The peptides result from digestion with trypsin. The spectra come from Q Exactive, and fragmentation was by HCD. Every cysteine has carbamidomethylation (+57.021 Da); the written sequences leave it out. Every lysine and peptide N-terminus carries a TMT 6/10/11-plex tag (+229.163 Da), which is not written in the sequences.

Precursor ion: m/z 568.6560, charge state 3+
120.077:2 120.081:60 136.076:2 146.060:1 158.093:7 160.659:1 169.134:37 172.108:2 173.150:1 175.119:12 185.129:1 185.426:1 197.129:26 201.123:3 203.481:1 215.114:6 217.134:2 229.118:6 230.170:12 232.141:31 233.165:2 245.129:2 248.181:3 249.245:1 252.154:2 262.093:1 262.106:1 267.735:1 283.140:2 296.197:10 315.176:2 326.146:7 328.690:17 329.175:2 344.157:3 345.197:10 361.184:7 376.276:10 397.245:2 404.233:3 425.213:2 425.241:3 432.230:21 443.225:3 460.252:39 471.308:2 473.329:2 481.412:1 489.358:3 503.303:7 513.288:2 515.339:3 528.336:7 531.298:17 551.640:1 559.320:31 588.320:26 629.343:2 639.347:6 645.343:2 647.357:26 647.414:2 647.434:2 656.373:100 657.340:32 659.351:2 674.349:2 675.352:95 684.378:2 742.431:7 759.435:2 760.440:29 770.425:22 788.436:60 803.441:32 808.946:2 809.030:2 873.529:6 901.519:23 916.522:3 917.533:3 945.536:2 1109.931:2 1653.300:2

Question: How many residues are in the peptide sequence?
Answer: It has 14 residues.

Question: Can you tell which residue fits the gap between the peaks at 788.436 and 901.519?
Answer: The residue matching the gap of 113.083 is leucine or isoleucine (L/I), residue mass 113.084.

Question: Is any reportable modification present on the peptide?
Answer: Modifications to report: none.

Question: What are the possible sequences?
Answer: DSVGSLLFPVVEGR [secure]

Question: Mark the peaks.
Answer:
immonium F	120.081
y_1-NH3	158.093
int. PV-CO	169.134
y_1	175.119
int. PV	197.129
int. SL	201.123
y_2-NH3	215.114
int. FP-CO	217.134
int. VE	229.118
cleaved tag	230.170
y_2	232.141
int. FP	245.129
int. PVV	296.197
y_6²⁺	328.690
y_3-NH3	344.157
b_1	345.197
y_3	361.184
a_2	404.233
int. PVVE	425.241
b_2	432.230
y_4-NH3	443.225
y_4	460.252
a_3	503.303
b_3-H2O	513.288
b_3	531.298
y_5	559.320
b_4	588.320
y_6-NH3	639.347
a_5	647.357
y_6	656.373
b_5-H2O	657.340
b_5	675.352
a_6	760.440
b_6-H2O	770.425
b_6	788.436
y_7	803.441
a_7	873.529
b_7	901.519
y_8	916.522
y_8 iso1	917.533

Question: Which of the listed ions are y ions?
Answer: y1, y2, y3, y4, y5, y6, y7 and y8.

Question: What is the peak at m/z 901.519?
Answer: mz=901.519; ion=b_7; description=the first 7 residues (DSVGSLL), charge 1+

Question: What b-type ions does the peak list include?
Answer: b1, b2, b3, b4, b5, b6 and b7.

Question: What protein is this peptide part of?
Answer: GPI ethanolamine phosphate transferase 2, catalytic subunit (PIGG, Q5H8A4), residues 329 to 342.